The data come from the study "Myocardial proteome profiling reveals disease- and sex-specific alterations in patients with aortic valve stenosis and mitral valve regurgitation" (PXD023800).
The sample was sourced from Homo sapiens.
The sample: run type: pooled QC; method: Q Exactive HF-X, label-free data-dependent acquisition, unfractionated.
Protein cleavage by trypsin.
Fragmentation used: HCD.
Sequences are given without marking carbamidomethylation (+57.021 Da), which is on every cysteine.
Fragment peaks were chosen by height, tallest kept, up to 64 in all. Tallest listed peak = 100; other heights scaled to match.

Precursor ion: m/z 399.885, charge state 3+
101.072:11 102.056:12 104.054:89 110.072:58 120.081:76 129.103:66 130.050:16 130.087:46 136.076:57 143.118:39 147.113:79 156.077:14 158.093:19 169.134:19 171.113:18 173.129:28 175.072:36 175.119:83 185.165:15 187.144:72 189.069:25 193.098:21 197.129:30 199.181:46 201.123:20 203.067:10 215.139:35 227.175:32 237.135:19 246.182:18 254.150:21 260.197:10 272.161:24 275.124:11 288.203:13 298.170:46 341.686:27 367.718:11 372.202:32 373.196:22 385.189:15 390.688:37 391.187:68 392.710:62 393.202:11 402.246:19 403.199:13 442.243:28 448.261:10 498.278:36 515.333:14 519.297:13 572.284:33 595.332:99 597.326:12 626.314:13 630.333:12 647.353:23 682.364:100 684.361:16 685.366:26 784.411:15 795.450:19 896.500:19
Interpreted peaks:
- y6, 682.364
- y5, 595.332
- imm M, 104.054
- y1, 175.119
- imm H, 110.072
- y5++, 298.170
- y4, 498.278
- y6++, 341.686
- b2, 189.069
- internal GIT, 272.161
- internal GIT-H2O, 254.150
- y7, 795.450
- y1-NH3, 158.093
- y8, 896.500
- b4-H2O, 385.189
- b4, 403.199
What it could be:
1) MGITISPVSHR: 0.99
Modifications: none
Chemical formula: C51H88N16O15S
Theoretical neutral mass: 1196.6336 Da
Intensity explained: 34%
Source protein: Cytochrome P450 2J2 (CYP2J2, P51589)
Protein's organism: Homo sapiens
Order not fixed by the main ion series: M1-G2, V8-H10